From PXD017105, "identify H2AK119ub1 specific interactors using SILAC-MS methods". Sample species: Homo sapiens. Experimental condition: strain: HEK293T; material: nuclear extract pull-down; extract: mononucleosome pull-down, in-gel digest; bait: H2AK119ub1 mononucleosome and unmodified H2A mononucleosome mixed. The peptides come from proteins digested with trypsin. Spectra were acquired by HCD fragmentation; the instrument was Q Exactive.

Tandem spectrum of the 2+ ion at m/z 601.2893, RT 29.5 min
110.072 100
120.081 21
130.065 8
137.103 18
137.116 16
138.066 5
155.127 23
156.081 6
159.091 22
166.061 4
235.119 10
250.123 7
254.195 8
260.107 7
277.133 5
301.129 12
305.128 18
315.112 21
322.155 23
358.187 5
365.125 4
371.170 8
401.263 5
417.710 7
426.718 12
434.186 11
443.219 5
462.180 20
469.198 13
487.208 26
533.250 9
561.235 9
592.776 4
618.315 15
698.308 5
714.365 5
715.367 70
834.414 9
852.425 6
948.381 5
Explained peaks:
  155.127 y1 +K(+8)
  254.195 y2 +V
  401.263 y3 +F
  618.315 y5 +GC(cam)
  715.367 y6 +P
  358.187 y6 2+
  852.425 y7 +H
  426.718 y7 2+
  487.208 b3 +WYH
  948.381 b7
  137.116 y1-H2O
  469.198 b3-H2O
  322.155 a2
  592.776 p-NH3 2+
  235.119 int(HP)
  301.129 int(YH)
  315.112 int(PGC(cam))
  365.125 int(GC(cam)F)
  462.180 int(PGC(cam)F)
  110.072 imm(H)
  120.081 imm(F)
  159.091 imm(W)
Peptide matches:
1) WYHPGC(cam)FVK(+8) | 0.99
PTMs: carbamidomethylation on C6 and a heavy SILAC label on K9; Formula: C52[13C]6H76N12[15N]2O12S; Mass error: +0.9 ppm; Share of listed intensity explained: 75%; From protein: Poly [ADP-ribose] polymerase 1 (PARP1, P09874); Protein positions: 157-165; Order not shown by the fragments: W1-Y2, G5-C6